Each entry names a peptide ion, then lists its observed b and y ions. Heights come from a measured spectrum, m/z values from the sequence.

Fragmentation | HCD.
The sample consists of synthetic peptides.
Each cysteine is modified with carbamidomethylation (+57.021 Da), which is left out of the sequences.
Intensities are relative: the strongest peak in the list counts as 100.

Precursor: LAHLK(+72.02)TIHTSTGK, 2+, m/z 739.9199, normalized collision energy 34
147.113	7	y1
185.128	3	b2
204.134	19	y2
305.182	22	y3
322.187	100	b3
392.214	19	y4
435.271	25	b4
493.262	33	y5
493.793	10	b8^2+
544.317	7	b9^2+
579.330	13	y10^2+
587.833	4	b10^2+
630.321	25	y6
635.388	16	b5
647.859	88	y11^2+
683.378	21	y12^2+
736.435	9	b6
743.405	10	y7
844.452	39	y8
849.519	5	b7
986.578	6	b8
1044.568	70	y9
1087.626	6	b9
1157.652	57	y10

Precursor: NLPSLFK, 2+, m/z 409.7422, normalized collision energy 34
147.113	42	y1
228.134	16	b2
294.181	71	y2
296.179	31	y5^2+
407.265	21	y3
494.297	50	y4
591.350	100	y5

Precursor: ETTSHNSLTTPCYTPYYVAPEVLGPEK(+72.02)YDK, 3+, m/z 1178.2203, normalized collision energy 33
625.319	17	y4
851.415	39	y6
908.436	71	y7
1021.520	56	y8
1072.491	31	b10
1102.544	17	y18^2+
1120.589	21	y9
1169.543	33	b11
1346.684	100	y11
1417.721	29	y12

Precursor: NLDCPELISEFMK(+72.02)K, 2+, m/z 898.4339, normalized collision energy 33
147.113	11	y1
228.134	100	b2
343.161	37	b3
347.229	37	y2
478.269	20	y3
625.338	27	y4
647.342	10	y10^2+
754.380	15	y5
841.412	73	y6
954.496	37	y7
955.455	4	b8
1067.581	23	y8
1196.623	10	y9
1293.676	90	y10

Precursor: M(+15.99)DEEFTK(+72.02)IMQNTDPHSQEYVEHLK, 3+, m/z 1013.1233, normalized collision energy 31
147.113	40	y1
260.197	8	y2
263.070	49	b2
313.187	3	y5^2+
392.112	60	b3
397.256	34	y3
521.155	50	b4
526.298	9	y4
625.367	2	y5
635.315	25	y10^2+
668.223	12	b5
683.841	100	y11^2+
741.355	7	y12^2+
769.271	17	b6
788.430	6	y6
791.878	10	y13^2+
836.347	10	b13^2+
848.900	27	y14^2+
917.473	7	y7
969.387	10	b7
978.449	60	y16^2+
1034.991	36	y17^2+
1045.531	1	y8
1082.471	5	b8
1132.563	23	y9
1135.050	14	y18^2+
1185.573	56	y19^2+
1213.512	7	b9
1259.108	29	y20^2+
1269.622	6	y10
1366.675	68	y11
1445.664	7	y23^2+
1481.702	2	y12
1582.750	3	y13
1696.792	8	y14
1955.892	2	y16

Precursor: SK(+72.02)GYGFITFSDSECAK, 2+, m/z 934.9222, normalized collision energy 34
147.113	34	y1
218.150	24	y2
288.155	66	b2
345.177	100	b3
565.262	9	b5
712.330	9	b6
926.462	9	b8
1361.604	20	y12
1362.621	39	b12
1581.689	10	y14

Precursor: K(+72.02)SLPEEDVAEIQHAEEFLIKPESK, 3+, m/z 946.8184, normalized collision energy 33
147.113	7	y1
201.123	2	b3^2+
234.145	28	y2
288.155	47	b2
363.187	3	y3
401.239	66	b3
460.240	100	y4
588.335	37	y5
701.419	8	y6
714.380	5	y12^2+
814.503	5	y7
871.404	2	b7
899.473	3	y15^2+
934.991	5	y16^2+
961.572	7	y8
984.525	3	y17^2+
1042.039	2	y18^2+
1090.614	6	y9
1171.082	3	y20^2+
1219.608	28	y21^2+
1290.694	12	y11
1427.753	13	y12
1555.812	5	y13
1868.975	6	y16

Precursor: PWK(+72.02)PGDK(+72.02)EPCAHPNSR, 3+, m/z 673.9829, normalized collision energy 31
175.119	36	y1
237.127	4	y4^2+
262.151	5	y2
284.139	62	b2
305.656	5	y5^2+
376.194	8	y3
473.247	100	y4
477.240	2	b7^2+
484.255	81	b3
581.308	1	b4
590.288	5	b9^2+
610.306	16	y5
634.296	1	y10^2+
638.330	6	b5
681.343	9	y6
753.357	8	b6
879.899	5	b14^2+
938.426	2	y8
1082.515	5	b8

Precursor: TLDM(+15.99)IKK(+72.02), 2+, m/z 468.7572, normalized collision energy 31
215.139	43	b2
330.166	14	b3
347.229	23	y2
361.691	4	y5^2+
418.233	10	y6^2+
460.313	24	y3
477.201	4	b4
590.285	3	b5
607.348	15	y4
718.380	13	b6
722.375	100	y5
835.459	13	y6

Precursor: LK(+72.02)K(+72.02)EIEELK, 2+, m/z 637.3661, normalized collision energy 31
147.113	34	y1
260.197	31	y2
314.207	55	b2
322.187	1	b4^2+
389.239	16	y3
443.250	9	b6^2+
480.766	3	y7^2+
507.771	1	b7^2+
514.324	19	b3
518.282	20	y4
564.313	3	b8^2+
580.824	47	y8^2+
631.366	21	y5
643.366	8	b4
756.450	4	b5
760.409	52	y6
885.493	3	b6
960.525	100	y7
1014.535	4	b7
1127.619	1	b8
1160.641	14	y8

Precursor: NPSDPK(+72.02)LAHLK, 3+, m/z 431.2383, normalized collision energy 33
147.113	37	y1
199.132	2	y3^2+
212.103	11	b2
234.650	4	y4^2+
260.197	26	y2
291.192	9	y5^2+
391.250	7	y6^2+
397.256	24	y3
414.162	10	b4
439.777	100	y7^2+
468.293	40	y4
497.290	2	y8^2+
581.377	48	y5
781.493	15	y6
878.546	20	y7
993.573	2	y8
1080.605	3	y9

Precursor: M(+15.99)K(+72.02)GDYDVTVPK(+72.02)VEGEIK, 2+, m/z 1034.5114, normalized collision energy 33
147.113	5	y1
260.197	8	y2
348.159	20	b2
405.180	6	b3
446.261	15	y4
520.207	17	b4
575.304	13	y5
674.372	10	y6
683.271	5	b5
798.297	8	b6
897.366	5	b7
971.541	100	y8
1070.609	12	y9
1171.657	22	y10
1270.725	11	y11
1385.752	7	y12
1548.816	4	y13
1720.864	7	y15

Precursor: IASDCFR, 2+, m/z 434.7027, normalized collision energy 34
175.119	24	y1
185.128	19	b2
322.187	6	y2
482.218	53	y3
597.245	10	y4
684.277	100	y5
755.314	90	y6